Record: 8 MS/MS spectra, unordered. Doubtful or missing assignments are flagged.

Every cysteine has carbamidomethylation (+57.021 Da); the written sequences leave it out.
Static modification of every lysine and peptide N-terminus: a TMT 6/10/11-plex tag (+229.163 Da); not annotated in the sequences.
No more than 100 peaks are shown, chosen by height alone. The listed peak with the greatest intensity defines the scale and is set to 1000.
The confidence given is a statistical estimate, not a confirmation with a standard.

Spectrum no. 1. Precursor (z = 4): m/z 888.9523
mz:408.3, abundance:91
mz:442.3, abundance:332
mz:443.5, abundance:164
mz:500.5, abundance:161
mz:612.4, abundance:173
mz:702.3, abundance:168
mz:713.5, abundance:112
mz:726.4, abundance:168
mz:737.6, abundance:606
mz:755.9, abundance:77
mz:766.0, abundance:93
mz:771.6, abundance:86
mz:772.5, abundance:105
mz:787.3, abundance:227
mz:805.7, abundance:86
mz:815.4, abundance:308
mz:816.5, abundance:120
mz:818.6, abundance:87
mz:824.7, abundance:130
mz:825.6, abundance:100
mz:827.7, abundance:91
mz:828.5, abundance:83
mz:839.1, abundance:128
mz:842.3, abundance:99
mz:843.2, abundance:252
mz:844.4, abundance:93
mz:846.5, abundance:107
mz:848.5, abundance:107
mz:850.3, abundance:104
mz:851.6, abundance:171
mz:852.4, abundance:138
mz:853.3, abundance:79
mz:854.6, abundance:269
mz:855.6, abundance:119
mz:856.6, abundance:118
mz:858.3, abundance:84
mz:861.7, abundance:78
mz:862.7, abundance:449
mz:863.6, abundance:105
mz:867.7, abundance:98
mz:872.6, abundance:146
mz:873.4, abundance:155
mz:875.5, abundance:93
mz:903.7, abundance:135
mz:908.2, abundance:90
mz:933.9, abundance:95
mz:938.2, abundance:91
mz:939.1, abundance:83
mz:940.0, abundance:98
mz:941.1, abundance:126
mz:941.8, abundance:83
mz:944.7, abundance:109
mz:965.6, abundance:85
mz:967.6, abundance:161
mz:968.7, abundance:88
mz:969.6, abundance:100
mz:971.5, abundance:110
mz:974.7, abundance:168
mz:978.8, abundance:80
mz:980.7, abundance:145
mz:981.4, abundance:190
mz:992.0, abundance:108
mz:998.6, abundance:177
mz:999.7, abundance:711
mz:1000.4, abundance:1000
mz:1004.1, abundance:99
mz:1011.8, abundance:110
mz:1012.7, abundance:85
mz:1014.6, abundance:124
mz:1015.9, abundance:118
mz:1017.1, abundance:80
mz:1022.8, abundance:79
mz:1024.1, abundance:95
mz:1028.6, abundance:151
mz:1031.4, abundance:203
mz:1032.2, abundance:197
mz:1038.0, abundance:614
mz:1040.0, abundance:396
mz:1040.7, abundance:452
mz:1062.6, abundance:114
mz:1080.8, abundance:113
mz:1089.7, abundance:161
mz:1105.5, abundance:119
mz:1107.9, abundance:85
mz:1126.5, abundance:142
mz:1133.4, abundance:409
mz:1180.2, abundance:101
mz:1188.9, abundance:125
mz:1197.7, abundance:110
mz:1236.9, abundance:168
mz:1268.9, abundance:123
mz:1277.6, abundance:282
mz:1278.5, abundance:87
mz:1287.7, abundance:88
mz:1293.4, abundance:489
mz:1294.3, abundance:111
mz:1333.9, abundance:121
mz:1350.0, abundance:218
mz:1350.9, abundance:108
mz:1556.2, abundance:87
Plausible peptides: no reliable match

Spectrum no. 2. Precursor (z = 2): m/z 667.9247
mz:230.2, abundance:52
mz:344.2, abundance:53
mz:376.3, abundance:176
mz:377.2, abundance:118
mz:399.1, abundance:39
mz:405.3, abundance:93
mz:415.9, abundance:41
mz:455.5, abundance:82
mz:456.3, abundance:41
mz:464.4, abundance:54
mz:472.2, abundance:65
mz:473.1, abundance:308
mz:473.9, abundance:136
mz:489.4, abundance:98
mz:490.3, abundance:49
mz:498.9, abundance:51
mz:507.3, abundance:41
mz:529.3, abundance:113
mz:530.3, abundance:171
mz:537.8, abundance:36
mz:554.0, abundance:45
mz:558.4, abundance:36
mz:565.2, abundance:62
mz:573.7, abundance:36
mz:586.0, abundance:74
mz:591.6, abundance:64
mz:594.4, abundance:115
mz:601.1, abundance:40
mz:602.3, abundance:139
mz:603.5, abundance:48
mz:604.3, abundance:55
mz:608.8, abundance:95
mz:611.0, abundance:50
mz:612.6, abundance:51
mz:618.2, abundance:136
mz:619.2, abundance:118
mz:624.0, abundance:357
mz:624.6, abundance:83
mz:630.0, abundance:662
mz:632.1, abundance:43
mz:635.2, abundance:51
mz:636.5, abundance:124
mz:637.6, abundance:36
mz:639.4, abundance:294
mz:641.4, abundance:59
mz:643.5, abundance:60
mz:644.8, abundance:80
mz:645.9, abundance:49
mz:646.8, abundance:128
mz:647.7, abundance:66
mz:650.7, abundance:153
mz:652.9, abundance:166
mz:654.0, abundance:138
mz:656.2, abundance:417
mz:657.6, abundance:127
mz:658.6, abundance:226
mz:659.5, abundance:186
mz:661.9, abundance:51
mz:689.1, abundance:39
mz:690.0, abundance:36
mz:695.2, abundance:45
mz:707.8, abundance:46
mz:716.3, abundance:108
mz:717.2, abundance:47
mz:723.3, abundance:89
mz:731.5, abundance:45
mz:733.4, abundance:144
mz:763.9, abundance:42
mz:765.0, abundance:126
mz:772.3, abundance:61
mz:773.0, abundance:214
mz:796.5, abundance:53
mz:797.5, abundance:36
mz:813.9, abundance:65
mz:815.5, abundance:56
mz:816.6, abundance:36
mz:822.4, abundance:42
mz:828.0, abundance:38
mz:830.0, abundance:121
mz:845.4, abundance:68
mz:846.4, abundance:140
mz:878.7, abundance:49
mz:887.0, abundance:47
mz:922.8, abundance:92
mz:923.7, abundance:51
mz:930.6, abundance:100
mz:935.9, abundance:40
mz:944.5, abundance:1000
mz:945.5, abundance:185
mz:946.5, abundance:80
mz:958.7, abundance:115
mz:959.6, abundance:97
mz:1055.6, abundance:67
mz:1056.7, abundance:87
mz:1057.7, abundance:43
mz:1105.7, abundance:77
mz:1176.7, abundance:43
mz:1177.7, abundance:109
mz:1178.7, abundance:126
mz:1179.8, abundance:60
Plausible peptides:
- FLNELLK (confidence 0.65)
- FLNELIK (confidence 0.10)
- another sequence or form (confidence 0.25)
The sequence fits with Ile and with Leu.
What each peak is, taking the likeliest candidate: y1 376.3; b4 733.4; b5 846.4; y3 602.3; y6 958.7; b4-NH3 716.3; y2 489.4; y5 845.4; b3 604.3; y3 M+1 603.5; b4-NH3 M+1 717.2; y4 731.5

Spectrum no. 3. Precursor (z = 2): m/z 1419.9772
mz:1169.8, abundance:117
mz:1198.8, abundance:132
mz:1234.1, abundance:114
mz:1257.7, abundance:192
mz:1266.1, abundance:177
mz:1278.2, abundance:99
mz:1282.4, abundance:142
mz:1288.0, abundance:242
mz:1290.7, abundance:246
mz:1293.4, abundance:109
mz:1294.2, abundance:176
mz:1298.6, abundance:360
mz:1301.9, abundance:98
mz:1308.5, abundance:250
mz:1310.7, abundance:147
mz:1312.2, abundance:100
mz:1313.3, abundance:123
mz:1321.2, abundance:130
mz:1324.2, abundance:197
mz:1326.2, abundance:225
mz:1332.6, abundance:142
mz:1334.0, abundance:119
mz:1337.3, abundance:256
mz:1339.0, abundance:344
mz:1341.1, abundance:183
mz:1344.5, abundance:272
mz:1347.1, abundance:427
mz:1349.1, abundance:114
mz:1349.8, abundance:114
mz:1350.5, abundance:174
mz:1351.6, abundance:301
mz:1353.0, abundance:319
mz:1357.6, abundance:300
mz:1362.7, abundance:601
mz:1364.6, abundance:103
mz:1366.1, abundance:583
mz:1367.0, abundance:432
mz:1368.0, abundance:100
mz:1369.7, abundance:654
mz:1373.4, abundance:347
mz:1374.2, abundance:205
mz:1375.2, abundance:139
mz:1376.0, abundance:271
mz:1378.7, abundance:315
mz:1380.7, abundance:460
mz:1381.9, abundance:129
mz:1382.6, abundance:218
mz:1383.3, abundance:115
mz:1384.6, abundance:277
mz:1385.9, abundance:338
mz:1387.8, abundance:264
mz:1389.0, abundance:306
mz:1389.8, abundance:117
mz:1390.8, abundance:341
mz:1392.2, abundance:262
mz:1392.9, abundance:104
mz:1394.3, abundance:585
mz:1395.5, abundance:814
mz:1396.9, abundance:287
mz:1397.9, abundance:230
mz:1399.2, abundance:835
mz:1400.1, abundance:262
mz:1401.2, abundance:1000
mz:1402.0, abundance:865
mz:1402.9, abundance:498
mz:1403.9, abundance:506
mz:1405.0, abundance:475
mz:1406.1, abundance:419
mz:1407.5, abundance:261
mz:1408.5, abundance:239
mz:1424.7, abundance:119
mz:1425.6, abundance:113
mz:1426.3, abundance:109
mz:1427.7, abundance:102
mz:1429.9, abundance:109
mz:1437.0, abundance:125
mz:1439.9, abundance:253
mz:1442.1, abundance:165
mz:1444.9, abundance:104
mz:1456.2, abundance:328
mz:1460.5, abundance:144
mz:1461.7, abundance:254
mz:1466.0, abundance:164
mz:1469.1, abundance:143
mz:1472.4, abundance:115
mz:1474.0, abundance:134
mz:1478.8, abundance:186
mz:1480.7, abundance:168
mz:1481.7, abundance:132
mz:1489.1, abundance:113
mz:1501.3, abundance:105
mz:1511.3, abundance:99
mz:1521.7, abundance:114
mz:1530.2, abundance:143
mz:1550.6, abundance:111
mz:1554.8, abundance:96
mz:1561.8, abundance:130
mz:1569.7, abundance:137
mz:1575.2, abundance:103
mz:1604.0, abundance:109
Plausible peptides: none found

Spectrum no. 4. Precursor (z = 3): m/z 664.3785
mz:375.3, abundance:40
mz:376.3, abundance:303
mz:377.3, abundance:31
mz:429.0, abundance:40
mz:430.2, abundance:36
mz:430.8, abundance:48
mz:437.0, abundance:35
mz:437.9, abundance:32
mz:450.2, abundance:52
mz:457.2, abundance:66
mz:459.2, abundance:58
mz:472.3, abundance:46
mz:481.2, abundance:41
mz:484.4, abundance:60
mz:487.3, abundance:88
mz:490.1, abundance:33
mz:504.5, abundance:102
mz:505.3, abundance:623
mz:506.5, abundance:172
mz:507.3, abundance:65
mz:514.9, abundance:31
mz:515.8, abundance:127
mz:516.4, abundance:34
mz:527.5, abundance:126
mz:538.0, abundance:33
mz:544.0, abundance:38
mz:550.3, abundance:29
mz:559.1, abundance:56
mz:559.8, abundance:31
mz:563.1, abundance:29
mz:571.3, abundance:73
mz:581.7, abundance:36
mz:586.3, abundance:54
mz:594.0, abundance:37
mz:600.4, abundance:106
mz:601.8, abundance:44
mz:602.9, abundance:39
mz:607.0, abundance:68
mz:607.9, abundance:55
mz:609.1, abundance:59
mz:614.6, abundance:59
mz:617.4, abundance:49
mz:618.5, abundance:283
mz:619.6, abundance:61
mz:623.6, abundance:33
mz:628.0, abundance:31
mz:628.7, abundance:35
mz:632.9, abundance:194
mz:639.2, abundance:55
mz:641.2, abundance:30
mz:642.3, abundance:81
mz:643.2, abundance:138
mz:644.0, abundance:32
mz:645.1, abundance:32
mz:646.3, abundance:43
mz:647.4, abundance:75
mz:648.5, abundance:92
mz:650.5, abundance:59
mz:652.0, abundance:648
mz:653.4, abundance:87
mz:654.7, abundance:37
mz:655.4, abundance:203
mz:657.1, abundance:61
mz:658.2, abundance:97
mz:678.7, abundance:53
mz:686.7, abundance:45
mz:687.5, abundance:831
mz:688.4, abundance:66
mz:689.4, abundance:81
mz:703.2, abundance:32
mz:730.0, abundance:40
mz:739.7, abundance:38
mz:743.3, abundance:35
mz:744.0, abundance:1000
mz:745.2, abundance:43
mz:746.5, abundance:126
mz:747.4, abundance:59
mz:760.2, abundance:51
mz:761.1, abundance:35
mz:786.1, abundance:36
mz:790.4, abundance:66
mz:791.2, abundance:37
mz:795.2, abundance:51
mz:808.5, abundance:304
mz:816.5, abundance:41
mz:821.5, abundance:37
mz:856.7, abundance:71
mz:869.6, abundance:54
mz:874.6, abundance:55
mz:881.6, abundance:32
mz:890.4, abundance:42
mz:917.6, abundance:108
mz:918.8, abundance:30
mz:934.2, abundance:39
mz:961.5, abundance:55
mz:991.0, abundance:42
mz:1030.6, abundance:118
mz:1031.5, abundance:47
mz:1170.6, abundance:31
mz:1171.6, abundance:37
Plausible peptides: no reliable match

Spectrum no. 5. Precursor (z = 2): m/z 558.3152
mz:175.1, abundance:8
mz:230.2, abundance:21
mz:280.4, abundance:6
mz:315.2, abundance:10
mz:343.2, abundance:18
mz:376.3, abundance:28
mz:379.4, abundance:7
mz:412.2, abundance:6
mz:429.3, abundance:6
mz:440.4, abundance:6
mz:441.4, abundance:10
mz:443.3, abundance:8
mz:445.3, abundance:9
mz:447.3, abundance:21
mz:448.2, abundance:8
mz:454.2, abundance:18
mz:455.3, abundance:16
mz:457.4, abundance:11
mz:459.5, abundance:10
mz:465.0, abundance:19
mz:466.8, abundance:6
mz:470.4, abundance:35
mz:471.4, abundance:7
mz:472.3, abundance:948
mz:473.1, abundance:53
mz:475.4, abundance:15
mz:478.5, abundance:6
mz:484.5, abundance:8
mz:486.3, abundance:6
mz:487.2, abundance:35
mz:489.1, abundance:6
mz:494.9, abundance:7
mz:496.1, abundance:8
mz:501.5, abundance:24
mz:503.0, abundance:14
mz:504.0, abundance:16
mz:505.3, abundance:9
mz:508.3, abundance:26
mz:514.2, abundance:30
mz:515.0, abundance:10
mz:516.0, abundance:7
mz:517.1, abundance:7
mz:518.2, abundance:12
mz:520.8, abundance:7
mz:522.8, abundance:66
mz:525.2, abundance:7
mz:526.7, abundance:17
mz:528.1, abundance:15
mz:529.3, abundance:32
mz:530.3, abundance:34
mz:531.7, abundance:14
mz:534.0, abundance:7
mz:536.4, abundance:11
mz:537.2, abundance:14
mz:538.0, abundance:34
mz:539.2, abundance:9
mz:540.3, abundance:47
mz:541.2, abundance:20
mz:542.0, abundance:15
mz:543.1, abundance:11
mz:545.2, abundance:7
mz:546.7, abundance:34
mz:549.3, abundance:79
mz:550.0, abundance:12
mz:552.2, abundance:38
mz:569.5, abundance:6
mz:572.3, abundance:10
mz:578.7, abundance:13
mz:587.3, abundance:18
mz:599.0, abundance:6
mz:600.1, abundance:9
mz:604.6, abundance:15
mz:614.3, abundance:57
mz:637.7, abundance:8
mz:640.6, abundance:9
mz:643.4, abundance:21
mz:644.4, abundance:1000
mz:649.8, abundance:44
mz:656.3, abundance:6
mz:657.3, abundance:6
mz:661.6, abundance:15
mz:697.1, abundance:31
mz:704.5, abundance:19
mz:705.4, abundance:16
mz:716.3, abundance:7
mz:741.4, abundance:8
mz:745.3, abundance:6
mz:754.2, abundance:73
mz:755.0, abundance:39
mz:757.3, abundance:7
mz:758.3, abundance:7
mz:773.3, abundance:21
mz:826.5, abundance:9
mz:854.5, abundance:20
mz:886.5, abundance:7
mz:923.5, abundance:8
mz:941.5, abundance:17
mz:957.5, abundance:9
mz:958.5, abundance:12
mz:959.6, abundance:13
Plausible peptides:
- LGEDPLSR (confidence 0.75)
- another sequence or form (confidence 0.25)
What each peak is: b4 644.4; y4 472.3; precursor-H2O(2+) 549.3; b3 529.3; y7 773.3

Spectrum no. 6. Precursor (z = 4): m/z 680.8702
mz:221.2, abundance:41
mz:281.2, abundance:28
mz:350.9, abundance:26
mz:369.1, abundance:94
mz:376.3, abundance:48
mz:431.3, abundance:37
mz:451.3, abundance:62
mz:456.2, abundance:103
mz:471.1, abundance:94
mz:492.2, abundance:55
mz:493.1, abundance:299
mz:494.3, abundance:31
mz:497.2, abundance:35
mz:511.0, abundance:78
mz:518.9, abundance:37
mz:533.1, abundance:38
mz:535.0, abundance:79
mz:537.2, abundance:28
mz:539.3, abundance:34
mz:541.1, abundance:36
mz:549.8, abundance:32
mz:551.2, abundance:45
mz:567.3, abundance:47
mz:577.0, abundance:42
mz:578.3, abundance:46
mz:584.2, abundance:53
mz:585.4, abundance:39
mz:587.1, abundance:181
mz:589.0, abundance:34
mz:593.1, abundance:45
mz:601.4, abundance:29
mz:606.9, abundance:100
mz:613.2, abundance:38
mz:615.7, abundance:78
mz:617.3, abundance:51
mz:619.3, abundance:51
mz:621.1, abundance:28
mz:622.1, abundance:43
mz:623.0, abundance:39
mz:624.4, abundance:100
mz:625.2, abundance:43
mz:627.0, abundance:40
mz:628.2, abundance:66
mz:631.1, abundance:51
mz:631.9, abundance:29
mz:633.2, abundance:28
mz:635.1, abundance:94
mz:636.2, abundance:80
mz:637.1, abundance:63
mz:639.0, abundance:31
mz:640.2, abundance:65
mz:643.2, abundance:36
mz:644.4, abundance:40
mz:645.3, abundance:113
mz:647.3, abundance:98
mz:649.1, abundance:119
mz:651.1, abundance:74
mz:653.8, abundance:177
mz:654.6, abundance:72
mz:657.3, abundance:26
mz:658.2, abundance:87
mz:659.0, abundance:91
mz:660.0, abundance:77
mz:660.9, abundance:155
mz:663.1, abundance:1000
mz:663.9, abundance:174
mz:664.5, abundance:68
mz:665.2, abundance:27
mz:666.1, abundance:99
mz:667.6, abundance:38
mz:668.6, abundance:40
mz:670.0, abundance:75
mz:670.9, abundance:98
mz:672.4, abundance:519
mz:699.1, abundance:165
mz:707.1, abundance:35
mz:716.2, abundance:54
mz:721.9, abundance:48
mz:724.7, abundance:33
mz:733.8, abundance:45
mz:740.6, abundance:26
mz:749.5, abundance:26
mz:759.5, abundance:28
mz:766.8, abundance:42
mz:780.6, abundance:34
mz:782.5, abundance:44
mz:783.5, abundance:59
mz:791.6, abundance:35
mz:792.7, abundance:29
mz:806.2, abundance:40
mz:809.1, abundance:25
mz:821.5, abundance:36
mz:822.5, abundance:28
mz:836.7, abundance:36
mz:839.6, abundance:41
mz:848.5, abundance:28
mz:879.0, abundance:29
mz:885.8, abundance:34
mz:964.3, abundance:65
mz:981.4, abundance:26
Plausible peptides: unknown

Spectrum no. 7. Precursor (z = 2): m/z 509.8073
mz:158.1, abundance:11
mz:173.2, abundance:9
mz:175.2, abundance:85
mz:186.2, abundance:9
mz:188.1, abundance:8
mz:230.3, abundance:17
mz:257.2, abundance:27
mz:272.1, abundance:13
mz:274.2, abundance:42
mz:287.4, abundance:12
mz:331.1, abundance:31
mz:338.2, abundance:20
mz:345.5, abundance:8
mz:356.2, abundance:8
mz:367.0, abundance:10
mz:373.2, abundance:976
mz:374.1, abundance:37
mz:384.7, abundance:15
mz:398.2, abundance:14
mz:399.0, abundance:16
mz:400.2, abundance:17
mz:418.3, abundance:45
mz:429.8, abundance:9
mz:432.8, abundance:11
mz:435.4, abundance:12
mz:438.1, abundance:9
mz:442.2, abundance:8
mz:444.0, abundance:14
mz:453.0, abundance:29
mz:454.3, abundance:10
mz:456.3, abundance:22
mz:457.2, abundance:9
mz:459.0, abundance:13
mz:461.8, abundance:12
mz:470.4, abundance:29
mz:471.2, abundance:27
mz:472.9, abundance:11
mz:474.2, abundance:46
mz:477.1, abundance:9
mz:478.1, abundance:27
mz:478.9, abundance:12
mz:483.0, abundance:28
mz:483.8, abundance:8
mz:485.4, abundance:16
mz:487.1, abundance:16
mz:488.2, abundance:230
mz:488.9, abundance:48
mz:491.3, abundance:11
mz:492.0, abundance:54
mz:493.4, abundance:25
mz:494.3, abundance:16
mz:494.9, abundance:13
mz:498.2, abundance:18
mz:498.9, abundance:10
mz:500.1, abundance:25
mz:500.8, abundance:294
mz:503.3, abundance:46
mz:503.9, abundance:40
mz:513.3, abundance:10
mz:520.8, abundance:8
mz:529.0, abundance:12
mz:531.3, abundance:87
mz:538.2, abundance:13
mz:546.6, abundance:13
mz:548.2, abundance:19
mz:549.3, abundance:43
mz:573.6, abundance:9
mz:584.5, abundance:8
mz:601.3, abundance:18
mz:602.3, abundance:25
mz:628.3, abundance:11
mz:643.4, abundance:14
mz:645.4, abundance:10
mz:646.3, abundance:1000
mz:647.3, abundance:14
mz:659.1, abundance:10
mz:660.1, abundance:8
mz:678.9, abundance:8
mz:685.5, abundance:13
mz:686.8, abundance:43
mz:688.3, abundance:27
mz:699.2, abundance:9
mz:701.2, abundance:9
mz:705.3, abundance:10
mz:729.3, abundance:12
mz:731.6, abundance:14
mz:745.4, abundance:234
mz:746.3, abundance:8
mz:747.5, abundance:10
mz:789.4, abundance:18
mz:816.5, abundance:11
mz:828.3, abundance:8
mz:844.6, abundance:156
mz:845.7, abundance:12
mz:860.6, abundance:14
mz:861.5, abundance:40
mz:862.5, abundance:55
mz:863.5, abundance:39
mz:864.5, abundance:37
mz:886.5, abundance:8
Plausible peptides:
- TDVTVVR (confidence 0.45)
- TITEAVR (confidence 0.40)
- another sequence or form (confidence 0.15)
Different peptides fit this precursor.
What each peak is, taking the likeliest candidate: b4 646.3; y3 373.2; precursor-H2O(2+) 500.8; b5 745.4; b6 844.6; y1 175.2; y4 474.2; a2 418.3; y2 274.2; y3 M+1 374.1; b1 331.1; y6 688.3; y2-NH3 257.2; y4-H2O 456.3; b4 M+1 647.3; b6 M+1 845.7; y4-H2O M+1 457.2; b5 M+1 746.3

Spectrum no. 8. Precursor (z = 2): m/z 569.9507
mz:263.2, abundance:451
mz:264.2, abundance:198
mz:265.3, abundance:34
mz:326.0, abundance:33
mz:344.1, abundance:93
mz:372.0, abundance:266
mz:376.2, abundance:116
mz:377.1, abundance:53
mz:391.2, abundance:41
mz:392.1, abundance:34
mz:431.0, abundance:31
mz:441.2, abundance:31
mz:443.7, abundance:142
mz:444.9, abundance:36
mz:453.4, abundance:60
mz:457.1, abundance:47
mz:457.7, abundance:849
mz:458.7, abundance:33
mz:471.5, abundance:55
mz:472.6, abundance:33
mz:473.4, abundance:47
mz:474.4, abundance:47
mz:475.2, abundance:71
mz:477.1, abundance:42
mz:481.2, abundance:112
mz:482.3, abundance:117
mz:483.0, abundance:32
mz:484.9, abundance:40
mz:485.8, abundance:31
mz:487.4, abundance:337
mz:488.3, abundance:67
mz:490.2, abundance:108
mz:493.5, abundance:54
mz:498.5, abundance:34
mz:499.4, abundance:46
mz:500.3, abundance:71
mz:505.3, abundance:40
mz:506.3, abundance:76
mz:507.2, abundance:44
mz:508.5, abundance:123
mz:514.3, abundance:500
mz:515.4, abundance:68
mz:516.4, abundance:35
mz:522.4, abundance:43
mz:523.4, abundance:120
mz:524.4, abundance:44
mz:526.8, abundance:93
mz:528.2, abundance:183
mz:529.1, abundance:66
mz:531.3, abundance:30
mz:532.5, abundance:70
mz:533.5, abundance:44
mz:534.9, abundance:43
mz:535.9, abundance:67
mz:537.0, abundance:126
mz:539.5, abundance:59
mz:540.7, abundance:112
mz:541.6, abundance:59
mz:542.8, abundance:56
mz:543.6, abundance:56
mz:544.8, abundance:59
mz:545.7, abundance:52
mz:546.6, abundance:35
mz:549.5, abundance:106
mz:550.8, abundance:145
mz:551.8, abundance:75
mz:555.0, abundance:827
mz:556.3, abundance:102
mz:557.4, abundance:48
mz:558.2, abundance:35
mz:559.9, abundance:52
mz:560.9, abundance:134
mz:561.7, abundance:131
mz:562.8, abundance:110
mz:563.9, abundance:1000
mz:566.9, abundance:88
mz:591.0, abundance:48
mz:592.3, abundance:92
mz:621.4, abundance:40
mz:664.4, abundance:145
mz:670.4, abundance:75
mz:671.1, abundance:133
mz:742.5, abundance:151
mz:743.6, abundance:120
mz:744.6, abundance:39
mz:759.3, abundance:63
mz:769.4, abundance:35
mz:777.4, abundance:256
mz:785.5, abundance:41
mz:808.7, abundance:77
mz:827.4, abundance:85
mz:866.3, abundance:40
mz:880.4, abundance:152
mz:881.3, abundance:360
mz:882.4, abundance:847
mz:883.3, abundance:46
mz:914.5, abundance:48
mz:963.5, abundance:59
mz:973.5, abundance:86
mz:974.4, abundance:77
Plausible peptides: no reliable match

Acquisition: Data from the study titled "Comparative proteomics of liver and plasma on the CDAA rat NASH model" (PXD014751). Taxon: Rattus norvegicus. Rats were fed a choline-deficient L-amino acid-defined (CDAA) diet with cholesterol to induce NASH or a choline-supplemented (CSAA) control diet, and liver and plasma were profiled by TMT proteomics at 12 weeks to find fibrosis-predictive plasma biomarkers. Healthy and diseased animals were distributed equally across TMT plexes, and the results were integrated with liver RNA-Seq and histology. Conditions of this sample: strain: Han Wistar (RjHan:WI); time: 12 weeks on diet; diet: CDAA and CSAA animals mixed in one TMT plex. The protein sample was treated with trypsin for digestion. Spectra from Orbitrap Fusion Lumos, fragmentation method CID. Fragments were measured at unit resolution, so match them within 0.5 m/z.